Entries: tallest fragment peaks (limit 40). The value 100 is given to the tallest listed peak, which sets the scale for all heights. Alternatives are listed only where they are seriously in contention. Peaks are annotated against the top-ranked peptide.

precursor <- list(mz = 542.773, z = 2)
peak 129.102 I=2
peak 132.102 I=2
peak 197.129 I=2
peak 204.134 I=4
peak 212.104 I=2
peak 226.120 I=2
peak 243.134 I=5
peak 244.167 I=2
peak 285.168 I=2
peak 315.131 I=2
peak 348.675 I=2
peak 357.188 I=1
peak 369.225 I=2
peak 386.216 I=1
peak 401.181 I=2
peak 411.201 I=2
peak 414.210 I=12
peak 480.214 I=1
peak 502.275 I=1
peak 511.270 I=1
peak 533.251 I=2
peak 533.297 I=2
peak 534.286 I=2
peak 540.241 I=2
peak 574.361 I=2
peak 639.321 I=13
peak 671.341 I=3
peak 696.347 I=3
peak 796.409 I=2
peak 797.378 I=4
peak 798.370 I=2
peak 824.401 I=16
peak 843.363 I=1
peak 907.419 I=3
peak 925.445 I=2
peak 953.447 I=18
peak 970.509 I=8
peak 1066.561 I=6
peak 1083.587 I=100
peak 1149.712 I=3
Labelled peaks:
mz,ion
132.102,y1 +I
671.341,y6
285.168,b2 +RQ
414.210,b3 +E
511.270,b4 +P
639.321,b5 +Q
696.347,b6 +G
348.675,b6 2+
824.401,b7 +Q
953.447,b8 +E
243.134,y2-H2O
386.216,a3
796.409,a7
315.131,int(GQE)
411.201,int(PQGQ)
540.241,int(PQGQE)
Assignment: RQEPQGQEI (99%)
PTMs: none; Formula: C44H73N15O17; Calculated mass: 1083.5309 Da; Intensity explained: 35%; Bonds covered: 7 of 8; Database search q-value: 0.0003; Taxon: Homo sapiens; Neutral mass: 1083.531 Da; Order taken from the database: R1-Q2

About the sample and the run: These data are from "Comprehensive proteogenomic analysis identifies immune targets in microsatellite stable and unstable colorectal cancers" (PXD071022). The sample was sourced from Homo sapiens. Sample conditions: material: primary tumor tissue (colon); clinical group: gastrointestinal stromal tumor; extract: HLA class I peptides (W6/32 immunoprecipitation). The peptides were not produced by a protease digestion step. Acquisition was done on Orbitrap Ascend.